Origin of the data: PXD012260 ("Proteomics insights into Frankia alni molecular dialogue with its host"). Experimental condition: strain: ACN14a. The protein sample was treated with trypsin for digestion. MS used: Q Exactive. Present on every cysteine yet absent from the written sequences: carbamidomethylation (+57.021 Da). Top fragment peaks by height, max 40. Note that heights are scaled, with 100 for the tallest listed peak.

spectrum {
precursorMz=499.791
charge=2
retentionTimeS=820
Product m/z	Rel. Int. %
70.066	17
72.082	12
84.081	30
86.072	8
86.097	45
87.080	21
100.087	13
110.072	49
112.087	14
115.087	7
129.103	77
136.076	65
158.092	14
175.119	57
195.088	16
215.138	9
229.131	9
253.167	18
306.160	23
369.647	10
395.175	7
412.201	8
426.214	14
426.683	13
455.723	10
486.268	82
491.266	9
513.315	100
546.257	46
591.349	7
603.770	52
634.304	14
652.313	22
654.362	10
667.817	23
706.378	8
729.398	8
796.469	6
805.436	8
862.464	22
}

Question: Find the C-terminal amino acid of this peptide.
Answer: Arginine (R).

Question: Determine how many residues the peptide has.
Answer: 9 residues long.

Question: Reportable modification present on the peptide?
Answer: Nope.

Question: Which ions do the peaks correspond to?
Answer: y1 +R (175.119), y5 (513.315), b4 (486.268), b6 +PA (654.362), y1-NH3 (158.092), y2-NH3 (229.131), y6-NH3 2+ (306.160), b2-NH3 (253.167), imm(P) (70.066), imm(V) (72.082), imm(L/I) (86.097), imm(R-NH3) (112.087)

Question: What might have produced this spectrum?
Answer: LRTDPAVAR
Match probability: 0.99